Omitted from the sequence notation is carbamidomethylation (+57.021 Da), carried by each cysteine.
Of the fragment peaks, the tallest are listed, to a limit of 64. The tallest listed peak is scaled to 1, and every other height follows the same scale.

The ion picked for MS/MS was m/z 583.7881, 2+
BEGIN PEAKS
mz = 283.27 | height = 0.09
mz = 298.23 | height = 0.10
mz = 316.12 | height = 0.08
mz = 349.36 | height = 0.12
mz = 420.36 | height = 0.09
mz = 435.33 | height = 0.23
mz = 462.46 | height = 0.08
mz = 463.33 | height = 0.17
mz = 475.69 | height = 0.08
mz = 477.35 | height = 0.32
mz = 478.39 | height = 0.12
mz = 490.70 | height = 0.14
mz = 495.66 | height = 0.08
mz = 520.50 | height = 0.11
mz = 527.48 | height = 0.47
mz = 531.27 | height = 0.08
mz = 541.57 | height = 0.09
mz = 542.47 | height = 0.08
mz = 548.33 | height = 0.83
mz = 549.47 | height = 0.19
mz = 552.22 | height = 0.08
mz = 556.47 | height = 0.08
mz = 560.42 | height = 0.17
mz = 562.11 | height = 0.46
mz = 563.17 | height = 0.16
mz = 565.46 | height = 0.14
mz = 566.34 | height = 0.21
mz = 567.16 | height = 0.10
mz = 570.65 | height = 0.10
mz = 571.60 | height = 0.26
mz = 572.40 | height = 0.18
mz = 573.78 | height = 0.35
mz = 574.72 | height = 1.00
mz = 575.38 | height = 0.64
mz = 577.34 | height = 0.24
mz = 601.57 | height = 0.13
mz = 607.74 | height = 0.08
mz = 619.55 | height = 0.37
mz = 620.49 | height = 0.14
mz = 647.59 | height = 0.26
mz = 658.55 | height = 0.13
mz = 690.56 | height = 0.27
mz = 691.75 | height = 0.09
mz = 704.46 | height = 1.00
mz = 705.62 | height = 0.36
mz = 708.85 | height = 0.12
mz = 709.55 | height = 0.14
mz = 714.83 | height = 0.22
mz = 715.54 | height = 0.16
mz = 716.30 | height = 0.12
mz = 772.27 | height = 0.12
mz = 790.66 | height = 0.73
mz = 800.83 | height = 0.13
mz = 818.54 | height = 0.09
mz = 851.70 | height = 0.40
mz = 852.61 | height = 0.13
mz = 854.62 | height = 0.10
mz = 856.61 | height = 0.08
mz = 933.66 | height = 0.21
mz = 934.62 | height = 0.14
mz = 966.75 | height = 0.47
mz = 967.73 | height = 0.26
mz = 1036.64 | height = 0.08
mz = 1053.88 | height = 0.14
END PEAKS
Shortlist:
1. LSDFGVAGADSK 0.99
Mods: none; Calculated mass: 1165.5615 Da; Precursor mass error: +0.1 ppm; Explained intensity: 58%; Backbone bonds with an ion: 10 of 11; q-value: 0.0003; Precursor neutral mass: 1165.562 Da; Stretches of unproven order: S11-K12
Peaks accounted for:
- b3-H2O, 298.23
- y3, 349.36
- y4, 420.36
- a4, 435.33
- b4, 463.33
- y5, 477.35
- y5 M+1, 478.39
- b5, 520.50
- y11^2, 527.48
- y6, 548.33
- y6 M+1, 549.47
- p-H2O^2, 574.72
- b6-H2O, 601.57
- b6, 619.55
- b6 M+1, 620.49
- y7, 647.59
- b7, 690.56
- b7 M+1, 691.75
- y8, 704.46
- y8 M+1, 705.62
- b9, 818.54
- y9, 851.70
- y9 M+1, 852.61
- b10, 933.66
- b10 M+1, 934.62
- y10, 966.75
- y10 M+1, 967.73
- y11-NH3, 1036.64
- y11, 1053.88

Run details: Sample origin: Selaginella moellendorffii. Experimental condition: run type: fraction series; material: green tissue; extract: native protein extract, size exclusion chromatography; fraction: SEC fraction 30. The peptides result from digestion with trypsin. These spectra were measured on Orbitrap Fusion Lumos. Fragments were measured at unit resolution, so match them within 0.5 m/z.